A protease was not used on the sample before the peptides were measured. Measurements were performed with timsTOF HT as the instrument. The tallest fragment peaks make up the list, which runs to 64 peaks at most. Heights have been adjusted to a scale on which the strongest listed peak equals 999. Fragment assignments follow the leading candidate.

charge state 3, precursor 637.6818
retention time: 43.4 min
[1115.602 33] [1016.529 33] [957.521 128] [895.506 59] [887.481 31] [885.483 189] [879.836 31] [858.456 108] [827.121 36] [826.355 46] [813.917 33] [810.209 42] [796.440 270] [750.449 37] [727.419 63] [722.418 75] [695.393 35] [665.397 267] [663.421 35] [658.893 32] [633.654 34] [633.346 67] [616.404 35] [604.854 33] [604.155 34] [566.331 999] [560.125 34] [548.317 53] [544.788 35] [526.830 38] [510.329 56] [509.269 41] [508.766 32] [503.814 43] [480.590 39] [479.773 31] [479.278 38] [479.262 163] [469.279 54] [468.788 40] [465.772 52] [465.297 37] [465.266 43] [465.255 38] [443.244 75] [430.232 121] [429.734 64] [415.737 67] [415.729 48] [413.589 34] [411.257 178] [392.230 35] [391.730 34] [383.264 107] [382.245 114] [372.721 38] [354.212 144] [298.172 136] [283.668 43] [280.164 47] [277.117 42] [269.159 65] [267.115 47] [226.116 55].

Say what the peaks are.
y2 269.16
y3 382.25
y4 469.28
y5 566.33
y5++ 283.67
y6 665.40
y7 796.44
y8 895.51
b7 722.42
b8 885.48
b8++ 443.24
b9 1016.53
b9++ 508.77
b10 1115.60
y5-H2O 548.32
int(PQK) 354.21
int(PSLL) 411.26

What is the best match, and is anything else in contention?
  SAPQKPIYMVMVPSLLH | confident